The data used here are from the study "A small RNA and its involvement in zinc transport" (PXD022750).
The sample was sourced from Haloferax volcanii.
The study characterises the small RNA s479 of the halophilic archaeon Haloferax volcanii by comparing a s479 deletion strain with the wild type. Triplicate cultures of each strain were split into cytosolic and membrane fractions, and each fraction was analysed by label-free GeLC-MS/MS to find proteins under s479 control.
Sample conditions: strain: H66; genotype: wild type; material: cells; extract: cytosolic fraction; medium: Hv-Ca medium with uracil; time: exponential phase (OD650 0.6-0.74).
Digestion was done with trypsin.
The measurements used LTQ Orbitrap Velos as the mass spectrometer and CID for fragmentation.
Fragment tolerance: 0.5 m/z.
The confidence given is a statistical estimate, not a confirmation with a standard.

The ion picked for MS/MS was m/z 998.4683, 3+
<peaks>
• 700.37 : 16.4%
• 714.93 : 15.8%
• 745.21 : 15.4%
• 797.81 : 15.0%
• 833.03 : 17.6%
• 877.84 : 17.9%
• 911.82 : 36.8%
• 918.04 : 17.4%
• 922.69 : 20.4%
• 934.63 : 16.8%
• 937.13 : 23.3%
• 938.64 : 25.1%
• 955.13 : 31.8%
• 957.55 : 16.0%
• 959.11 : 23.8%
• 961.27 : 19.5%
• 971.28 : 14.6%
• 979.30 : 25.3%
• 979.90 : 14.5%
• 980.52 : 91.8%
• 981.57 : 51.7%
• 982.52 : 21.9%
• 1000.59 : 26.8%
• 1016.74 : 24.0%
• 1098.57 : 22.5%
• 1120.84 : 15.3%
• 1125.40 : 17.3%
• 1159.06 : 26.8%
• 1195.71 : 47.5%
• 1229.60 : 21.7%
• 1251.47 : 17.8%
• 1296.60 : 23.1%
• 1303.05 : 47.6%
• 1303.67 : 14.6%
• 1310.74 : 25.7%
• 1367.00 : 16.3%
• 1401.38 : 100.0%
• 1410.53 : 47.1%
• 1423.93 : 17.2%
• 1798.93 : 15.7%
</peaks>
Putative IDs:
  IEQGDDVEIVDDVAEAVESGQEEFTIR isolated at M+1 | 40%
  IEQ[Deamidated]GDDVEIVDDVAEAVESGQEEFTIR | 15%
  other | 45%
Observed mass: 2992.383 Da (M+1 peak)
Peak assignments for the first candidate:
<peaks>
• 700.37 : 16.4% <?>
• 714.93 : 15.8% <?>
• 745.21 : 15.4% <?>
• 797.81 : 15.0% <?>
• 833.03 : 17.6% <y_15^2>
• 877.84 : 17.9% <?>
• 911.82 : 36.8% <?>
• 918.04 : 17.4% <?>
• 922.69 : 20.4% <y_7>
• 934.63 : 16.8% <?>
• 937.13 : 23.3% <?>
• 938.64 : 25.1% <?>
• 955.13 : 31.8% <b_18-18^2>
• 957.55 : 16.0% <?>
• 959.11 : 23.8% <?>
• 961.27 : 19.5% <?>
• 971.28 : 14.6% <?>
• 979.30 : 25.3% <?>
• 979.90 : 14.5% <?>
• 980.52 : 91.8% <?>
• 981.57 : 51.7% <?>
• 982.52 : 21.9% <?>
• 1000.59 : 26.8% <?>
• 1016.74 : 24.0% <?>
• 1098.57 : 22.5% <b_10>
• 1120.84 : 15.3% <?>
• 1125.40 : 17.3% <?>
• 1159.06 : 26.8% <?>
• 1195.71 : 47.5% <y_10>
• 1229.60 : 21.7% <?>
• 1251.47 : 17.8% <?>
• 1296.60 : 23.1% <?>
• 1303.05 : 47.6% <b_24^2>
• 1303.67 : 14.6% <?>
• 1310.74 : 25.7% <b_12-18>
• 1367.00 : 16.3% <?>
• 1401.38 : 100.0% <?>
• 1410.53 : 47.1% <?>
• 1423.93 : 17.2% <?>
• 1798.93 : 15.7% <?>
</peaks>